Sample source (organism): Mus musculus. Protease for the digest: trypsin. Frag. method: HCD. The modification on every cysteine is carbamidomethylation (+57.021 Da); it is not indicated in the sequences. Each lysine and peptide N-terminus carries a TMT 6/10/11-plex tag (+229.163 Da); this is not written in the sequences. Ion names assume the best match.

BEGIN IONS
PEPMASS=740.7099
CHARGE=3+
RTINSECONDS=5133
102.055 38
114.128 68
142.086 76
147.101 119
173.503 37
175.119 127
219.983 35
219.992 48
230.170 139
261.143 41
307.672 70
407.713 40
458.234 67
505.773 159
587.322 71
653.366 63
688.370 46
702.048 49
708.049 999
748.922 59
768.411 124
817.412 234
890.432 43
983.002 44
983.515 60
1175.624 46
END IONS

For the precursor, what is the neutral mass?
Take the m/z, subtract 1.00728, multiply what remains by 3, and you get 2219.108 Da.

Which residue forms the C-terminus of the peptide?
Arginine (R)

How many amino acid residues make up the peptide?
A total of 17 residues.

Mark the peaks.
y1+ = 175.119, y4+ = 458.234, y5++ = 307.672, y7++ = 407.713, y9++ = 505.773, b3+ = 587.322, b4+ = 688.370, b5+ = 817.412, y12-H3PO4++ = 653.366, y14-H3PO4++ = 768.411, p-H3PO4+++ = 708.049, imm. E = 102.055, whole tag = 230.170

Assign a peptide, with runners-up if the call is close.
#1 IEDTEIIS(ph)PVAERPGER, high

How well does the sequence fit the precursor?
The calculated m/z equals 740.7085; accordingly, the error equals +1.8 ppm.

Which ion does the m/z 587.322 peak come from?
m/z 587.322 is due to b3+, that is, the first 3 residues (IED), charge 1+.

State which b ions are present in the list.
b3, b4 and b5.

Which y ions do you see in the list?
y1, y4, y5, y7 and y9.